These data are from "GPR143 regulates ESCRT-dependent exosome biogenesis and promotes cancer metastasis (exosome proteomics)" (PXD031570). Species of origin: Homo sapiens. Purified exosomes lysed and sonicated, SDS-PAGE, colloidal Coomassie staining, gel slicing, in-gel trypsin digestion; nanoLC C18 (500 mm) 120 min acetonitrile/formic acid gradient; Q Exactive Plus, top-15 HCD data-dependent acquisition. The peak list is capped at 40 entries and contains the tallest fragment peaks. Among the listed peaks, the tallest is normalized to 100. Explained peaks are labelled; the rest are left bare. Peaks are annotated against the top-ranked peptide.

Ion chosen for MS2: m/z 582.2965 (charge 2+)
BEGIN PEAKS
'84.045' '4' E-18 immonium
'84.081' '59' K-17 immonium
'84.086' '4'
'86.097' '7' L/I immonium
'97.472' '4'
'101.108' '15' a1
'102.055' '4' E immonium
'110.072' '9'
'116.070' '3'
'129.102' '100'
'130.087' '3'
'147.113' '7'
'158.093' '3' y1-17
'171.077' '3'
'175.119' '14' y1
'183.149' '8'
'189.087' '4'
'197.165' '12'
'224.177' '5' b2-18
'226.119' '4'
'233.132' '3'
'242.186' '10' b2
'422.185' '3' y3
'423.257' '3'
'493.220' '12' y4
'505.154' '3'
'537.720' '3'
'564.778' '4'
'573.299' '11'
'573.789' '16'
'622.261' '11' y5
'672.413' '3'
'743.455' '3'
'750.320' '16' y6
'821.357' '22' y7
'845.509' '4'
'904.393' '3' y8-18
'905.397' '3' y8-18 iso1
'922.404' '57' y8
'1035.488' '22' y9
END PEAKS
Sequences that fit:
#1 KLTAQEAC[Carbamidomethyl]SR 0.99
Mods: carbamidomethylation on C8; Species: Homo sapiens; Stretches of unproven order: C8-S9